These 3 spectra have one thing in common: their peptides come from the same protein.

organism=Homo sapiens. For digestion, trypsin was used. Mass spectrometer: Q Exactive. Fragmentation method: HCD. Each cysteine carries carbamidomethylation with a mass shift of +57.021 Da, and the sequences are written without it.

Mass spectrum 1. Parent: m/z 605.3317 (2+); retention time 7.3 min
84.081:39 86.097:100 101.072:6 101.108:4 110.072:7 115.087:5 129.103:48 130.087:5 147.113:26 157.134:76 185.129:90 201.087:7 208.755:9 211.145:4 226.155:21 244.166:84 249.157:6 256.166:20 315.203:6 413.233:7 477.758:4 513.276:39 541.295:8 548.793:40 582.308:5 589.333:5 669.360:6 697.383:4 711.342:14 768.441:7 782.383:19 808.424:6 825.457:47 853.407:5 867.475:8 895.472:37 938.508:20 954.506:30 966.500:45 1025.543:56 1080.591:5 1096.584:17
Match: LAAQ[Deamidated]GARPEAPK
Match confidence: 99%
Assignments:
84.081 39 imm(K-NH3)
86.097 100 imm(L/I)
101.072 6 unassigned
101.108 4 imm(K)
110.072 7 unassigned
115.087 5 unassigned
129.103 48 y1-H2O
130.087 5 y1-NH3
147.113 26 y1
157.134 76 a2
185.129 90 b2
201.087 7 int(AQ[Deamidated])
208.755 9 unassigned
211.145 4 unassigned
226.155 21 y2-H2O
244.166 84 y2
249.157 6 unassigned
256.166 20 b3
315.203 6 y3
413.233 7 y8++
477.758 4 y9++
513.276 39 b6
541.295 8 y5
548.793 40 y11++
582.308 5 unassigned
589.333 5 unassigned
669.360 6 b7
697.383 4 unassigned
711.342 14 unassigned
768.441 7 y7
782.383 19 unassigned
808.424 6 y8-NH3
825.457 47 y8
853.407 5 unassigned
867.475 8 a9
895.472 37 b9
938.508 20 a10
954.506 30 y9
966.500 45 b10
1025.543 56 y10
1080.591 5 unassigned
1096.584 17 y11

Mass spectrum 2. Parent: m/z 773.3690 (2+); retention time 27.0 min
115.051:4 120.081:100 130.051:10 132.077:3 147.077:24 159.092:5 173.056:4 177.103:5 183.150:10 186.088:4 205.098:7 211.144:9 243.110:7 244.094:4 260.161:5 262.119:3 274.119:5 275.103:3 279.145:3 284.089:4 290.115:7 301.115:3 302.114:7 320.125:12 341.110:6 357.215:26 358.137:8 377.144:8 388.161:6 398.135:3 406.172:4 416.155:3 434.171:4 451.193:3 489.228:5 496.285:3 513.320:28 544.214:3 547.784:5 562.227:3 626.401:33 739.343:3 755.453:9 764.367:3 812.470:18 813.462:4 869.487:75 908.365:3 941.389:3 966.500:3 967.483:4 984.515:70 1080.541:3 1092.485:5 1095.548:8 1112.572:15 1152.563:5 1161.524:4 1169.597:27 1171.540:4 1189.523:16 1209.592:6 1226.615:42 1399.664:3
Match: DGFGGQDGGELRPLQ
Match confidence: 99%
Assignments:
115.051 4 int(GG)
120.081 100 imm(F)
130.051 10 y1-NH3
132.077 3 unassigned
147.077 24 y1
159.092 5 unassigned
173.056 4 b2
177.103 5 int(GF-CO)
183.150 10 int(PL-CO)
186.088 4 int(GQ)
205.098 7 int(GF)
211.144 9 int(PL)
243.110 7 int(GGQ)
244.094 4 int(QD)
260.161 5 y2
262.119 3 int(GFG)
274.119 5 unassigned
275.103 3 unassigned
279.145 3 unassigned
284.089 4 unassigned
290.115 7 unassigned
301.115 3 int(GQD)
302.114 7 b3-H2O
320.125 12 b3
341.110 6 unassigned
357.215 26 y3
358.137 8 int(GGQD)
377.144 8 b4
388.161 6 unassigned
398.135 3 unassigned
406.172 4 a5
416.155 3 b5-H2O
434.171 4 b5
451.193 3 unassigned
489.228 5 unassigned
496.285 3 y4-NH3
513.320 28 y4
544.214 3 b6-H2O
547.784 5 y10-H2O++
562.227 3 b6
626.401 33 y5
739.343 3 unassigned
755.453 9 unassigned
764.367 3 parent-H2O++
812.470 18 y7
813.462 4 unassigned
869.487 75 y8
908.365 3 unassigned
941.389 3 unassigned
966.500 3 y9-H2O
967.483 4 y9-NH3
984.515 70 y9
1080.541 3 unassigned
1092.485 5 unassigned
1095.548 8 y10-NH3
1112.572 15 y10
1152.563 5 y11-NH3
1161.524 4 unassigned
1169.597 27 y11
1171.540 4 unassigned
1189.523 16 b12
1209.592 6 y12-NH3
1226.615 42 y12
1399.664 3 b14

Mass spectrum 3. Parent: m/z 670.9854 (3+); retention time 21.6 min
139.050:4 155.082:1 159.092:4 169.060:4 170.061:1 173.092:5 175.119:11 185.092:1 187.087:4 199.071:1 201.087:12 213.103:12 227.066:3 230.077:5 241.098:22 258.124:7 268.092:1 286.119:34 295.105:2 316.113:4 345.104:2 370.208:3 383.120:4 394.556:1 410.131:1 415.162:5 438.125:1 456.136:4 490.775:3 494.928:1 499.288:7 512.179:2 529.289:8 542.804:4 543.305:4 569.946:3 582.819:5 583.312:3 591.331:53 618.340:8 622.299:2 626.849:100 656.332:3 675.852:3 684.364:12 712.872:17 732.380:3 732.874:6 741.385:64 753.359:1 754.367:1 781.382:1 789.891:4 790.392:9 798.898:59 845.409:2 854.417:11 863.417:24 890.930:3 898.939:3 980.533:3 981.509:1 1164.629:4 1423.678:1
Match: [Formyl]-WAEDGGDAPSPSKRPWAR
Match confidence: 85%
Assignments:
139.050 4 unassigned
155.082 1 unassigned
159.092 4 imm(W)
169.060 4 unassigned
170.061 1 unassigned
173.092 5 int(AE-CO)
175.119 11 y1
185.092 1 int(PS)
187.087 4 a1
199.071 1 unassigned
201.087 12 int(AE)
213.103 12 unassigned
227.066 3 unassigned
230.077 5 int(DGG)
241.098 22 unassigned
258.124 7 a2
268.092 1 unassigned
286.119 34 b2
295.105 2 unassigned
316.113 4 int(AED)
345.104 2 int(DGGD)
370.208 3 unassigned
383.120 4 unassigned
394.556 1 unassigned
410.131 1 unassigned
415.162 5 b3
438.125 1 unassigned
456.136 4 unassigned
490.775 3 y8-NH3++
494.928 1 unassigned
499.288 7 y8++
512.179 2 b4-H2O
529.289 8 y4
542.804 4 y9++
543.305 4 y9++ isotope
569.946 3 unassigned
582.819 5 y10-NH3++
583.312 3 unassigned
591.331 53 y10++
618.340 8 y11-NH3++
622.299 2 unassigned
626.849 100 y11++
656.332 3 unassigned
675.852 3 y12-NH3++
684.364 12 y12++
712.872 17 y13++
732.380 3 y14-H2O++
732.874 6 y14-NH3++
741.385 64 y14++
753.359 1 unassigned
754.367 1 unassigned
781.382 1 unassigned
789.891 4 y15-H2O++
790.392 9 y15-NH3++
798.898 59 y15++
845.409 2 unassigned
854.417 11 y16-H2O++
863.417 24 y16++
890.930 3 unassigned
898.939 3 y17++
980.533 3 unassigned
981.509 1 unassigned
1164.629 4 y10-NH3
1423.678 1 unassigned

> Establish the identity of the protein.
Prolyl hydroxylase EGLN2 (EGLN2, Q96KS0).

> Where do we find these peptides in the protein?
DGFGGQDGGELRPLQ (78-92), LAAQGARPEAPK (107-118), WAEDGGDAPSPSKRPWAR (121-138).

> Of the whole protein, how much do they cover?
45 out of 407 residues (11%).